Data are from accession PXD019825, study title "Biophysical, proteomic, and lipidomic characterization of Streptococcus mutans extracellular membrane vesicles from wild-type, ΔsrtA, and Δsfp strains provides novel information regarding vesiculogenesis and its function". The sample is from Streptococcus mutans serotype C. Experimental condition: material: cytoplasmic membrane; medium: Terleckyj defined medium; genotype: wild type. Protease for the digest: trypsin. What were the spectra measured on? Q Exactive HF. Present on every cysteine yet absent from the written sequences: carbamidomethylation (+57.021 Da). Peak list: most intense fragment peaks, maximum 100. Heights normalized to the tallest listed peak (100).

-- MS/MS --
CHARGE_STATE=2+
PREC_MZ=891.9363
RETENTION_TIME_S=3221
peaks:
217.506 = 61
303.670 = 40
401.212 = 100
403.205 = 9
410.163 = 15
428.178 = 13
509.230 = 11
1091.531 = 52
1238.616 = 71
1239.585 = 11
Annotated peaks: y3 at 401.212; y9 at 1091.531; y10 at 1238.616; b5-H2O at 428.178
Proposed peptide: ESGATVFGYQVKDPER
Confidence: uncertain, 60%
Observed mass: 1781.858 Da